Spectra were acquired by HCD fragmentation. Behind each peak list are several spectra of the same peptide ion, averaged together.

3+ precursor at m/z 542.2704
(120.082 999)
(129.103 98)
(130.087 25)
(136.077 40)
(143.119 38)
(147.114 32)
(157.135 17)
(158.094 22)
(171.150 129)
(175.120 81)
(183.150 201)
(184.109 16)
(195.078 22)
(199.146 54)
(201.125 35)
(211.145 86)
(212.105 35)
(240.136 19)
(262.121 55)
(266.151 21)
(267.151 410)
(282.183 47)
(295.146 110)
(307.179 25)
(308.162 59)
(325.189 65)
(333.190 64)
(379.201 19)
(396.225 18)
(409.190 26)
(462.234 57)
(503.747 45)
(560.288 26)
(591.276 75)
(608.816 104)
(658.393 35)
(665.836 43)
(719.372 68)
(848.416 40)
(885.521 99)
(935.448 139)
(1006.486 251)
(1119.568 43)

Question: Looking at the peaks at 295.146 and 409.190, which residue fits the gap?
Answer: Spacing 114.044 -> asparagine (N), residue mass 114.043.

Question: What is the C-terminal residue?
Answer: That is arginine (R).

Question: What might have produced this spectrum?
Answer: FFNPIASEKEEGTR
Probability correct: 0.99

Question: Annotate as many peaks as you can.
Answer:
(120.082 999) [immonium F]
(129.103 98) [n/a]
(130.087 25) [n/a]
(136.077 40) [n/a]
(143.119 38) [n/a]
(147.114 32) [n/a]
(157.135 17) [n/a]
(158.094 22) [y1-NH3]
(171.150 129) [n/a]
(175.120 81) [y1]
(183.150 201) [int(PI-CO)]
(184.109 16) [int(NP-CO)]
(195.078 22) [n/a]
(199.146 54) [n/a]
(201.125 35) [n/a]
(211.145 86) [int(PI)]
(212.105 35) [int(NP)]
(240.136 19) [n/a]
(262.121 55) [int(FN)]
(266.151 21) [n/a]
(267.151 410) [a2]
(282.183 47) [int(PIA)]
(295.146 110) [b2]
(307.179 25) [n/a]
(308.162 59) [n/a]
(325.189 65) [int(NPI)]
(333.190 64) [y3]
(379.201 19) [n/a]
(396.225 18) [int(NPIA)]
(409.190 26) [b3]
(462.234 57) [y4]
(503.747 45) [y9++]
(560.288 26) [y10++]
(591.276 75) [y5]
(608.816 104) [y11++]
(658.393 35) [n/a]
(665.836 43) [y12++]
(719.372 68) [y6]
(848.416 40) [y7]
(885.521 99) [n/a]
(935.448 139) [y8]
(1006.486 251) [y9]
(1119.568 43) [y10]

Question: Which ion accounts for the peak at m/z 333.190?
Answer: m/z 333.190 is y3: the last 3 residues (GTR), charge 1+.

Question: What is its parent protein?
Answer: Small ribosomal subunit protein bS16 (rpsP, P0A7T3), residues 38 to 51.